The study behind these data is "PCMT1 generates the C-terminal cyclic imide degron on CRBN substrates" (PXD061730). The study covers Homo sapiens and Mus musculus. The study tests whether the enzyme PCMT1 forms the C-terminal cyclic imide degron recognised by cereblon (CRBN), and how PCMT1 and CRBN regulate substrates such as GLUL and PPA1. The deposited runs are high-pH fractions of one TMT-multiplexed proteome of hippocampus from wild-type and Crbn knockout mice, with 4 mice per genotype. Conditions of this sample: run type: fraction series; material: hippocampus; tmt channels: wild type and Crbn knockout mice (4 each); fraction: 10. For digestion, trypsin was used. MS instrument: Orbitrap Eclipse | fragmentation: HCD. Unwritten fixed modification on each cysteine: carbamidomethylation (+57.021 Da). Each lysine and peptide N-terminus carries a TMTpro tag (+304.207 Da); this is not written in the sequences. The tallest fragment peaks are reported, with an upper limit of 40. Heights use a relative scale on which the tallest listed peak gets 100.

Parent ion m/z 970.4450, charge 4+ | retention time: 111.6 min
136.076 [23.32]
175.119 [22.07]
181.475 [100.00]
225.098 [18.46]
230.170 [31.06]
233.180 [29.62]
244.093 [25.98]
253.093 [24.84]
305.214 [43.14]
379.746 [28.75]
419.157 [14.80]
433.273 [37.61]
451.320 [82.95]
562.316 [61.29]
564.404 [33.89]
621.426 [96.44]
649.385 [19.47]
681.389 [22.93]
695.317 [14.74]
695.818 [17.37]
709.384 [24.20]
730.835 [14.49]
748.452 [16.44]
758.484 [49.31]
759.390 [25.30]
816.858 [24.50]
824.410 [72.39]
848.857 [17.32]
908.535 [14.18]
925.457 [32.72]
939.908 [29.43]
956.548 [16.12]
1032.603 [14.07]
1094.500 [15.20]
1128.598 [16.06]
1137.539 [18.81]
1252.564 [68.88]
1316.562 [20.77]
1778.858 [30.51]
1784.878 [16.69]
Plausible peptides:
  QEFDTM[Oxidation]EDHAGDYTLLQDQEGDM[Oxidation]DHGLK (fairly high, 90%)
Elemental formula: C151[13C]14H250N38[15N]4O61S2
Error: -0.9 ppm
Bonds covered: 11 of 27
Protein match: Microtubule-associated protein tau (Mapt, P10637)
Position in protein: 6-33
Species: Mus musculus
Order not shown by the fragments: M6-D8, H9-D12, Y13-D24
Annotation: y3 621.426, y1 451.320, b4 824.410, b8-CH4SO 1252.564, b2 562.316, y4 758.484, whole tag 305.214, b1 433.273, y2 564.404, b5 925.457, y4 2+ 379.746, QD internal 244.093, DH internal 253.093, b3 709.384, imm(Y) 136.076, a3 681.389, b8 1316.562, b7-CH4SO 1137.539, DH-CO internal 225.098, b12 2+ 848.857, y6-CH4SO 956.548, y8-CH4SO 1128.598